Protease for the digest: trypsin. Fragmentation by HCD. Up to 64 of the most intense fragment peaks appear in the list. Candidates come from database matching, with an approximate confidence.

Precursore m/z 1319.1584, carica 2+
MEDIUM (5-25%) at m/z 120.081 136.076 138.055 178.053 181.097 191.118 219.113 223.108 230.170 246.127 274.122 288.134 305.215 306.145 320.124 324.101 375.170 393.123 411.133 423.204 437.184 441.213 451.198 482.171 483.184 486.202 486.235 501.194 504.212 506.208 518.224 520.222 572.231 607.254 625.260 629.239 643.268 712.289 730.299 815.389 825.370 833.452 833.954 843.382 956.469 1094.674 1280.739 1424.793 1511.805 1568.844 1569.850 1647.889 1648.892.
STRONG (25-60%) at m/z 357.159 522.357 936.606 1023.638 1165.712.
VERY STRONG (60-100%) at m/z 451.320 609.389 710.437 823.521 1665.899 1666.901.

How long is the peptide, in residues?
23 residues long.

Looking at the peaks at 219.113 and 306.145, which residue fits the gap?
Gap of 87.032 observed, consistent with residue mass 87.032 for serine (S).

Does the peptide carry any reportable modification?
Yes, this peptide has carbamidomethylation on C5 and a TMTpro tag on K23.

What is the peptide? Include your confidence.
- FASYC[Carbamidomethyl]LTEPGSGSDAASLLTSAK[TMTpro] (prob. 0.99)

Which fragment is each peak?
* 451.320 = y1
* 522.357 = y2
* 609.389 = y3
* 710.437 = y4
* 823.521 = y5
* 936.606 = y6
* 1023.638 = y7
* 1094.674 = y8
* 1165.712 = y9
* 1280.739 = y10
* 1424.793 = y12
* 1568.844 = y14
* 1665.899 = y15
* 833.452 = y15^2
* 219.113 = b2
* 306.145 = b3
* 629.239 = b5
* 1647.889 = y15-H2O
* 288.134 = b3-H2O
* 451.198 = b4-H2O
* 191.118 = a2
* 246.127 = int C[Carbamidomethyl]L-CO
* 274.122 = int C[Carbamidomethyl]L
* 324.101 = int YC[Carbamidomethyl]
* 357.159 = int C[Carbamidomethyl]LT-H2O
* 375.170 = int C[Carbamidomethyl]LT
* 393.123 = int SYC[Carbamidomethyl]-H2O
* 411.133 = int SYC[Carbamidomethyl]
* 437.184 = int YC[Carbamidomethyl]L
* 482.171 = int ASYC[Carbamidomethyl]
* 501.194 = int PGSGSD
* 504.212 = int C[Carbamidomethyl]LTE
* 120.081 = F immonium
* 136.076 = Y immonium
* 305.215 = tag ion
* 833.954 = y15^2 isotope
* 1569.850 = y14 isotope
* 1648.892 = y15-H2O isotope
* 1666.901 = y15 isotope

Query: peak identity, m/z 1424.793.
What appears at m/z 1424.793 is y12, namely the last 12 residues (GSDAASLLTSAK), charge 1+.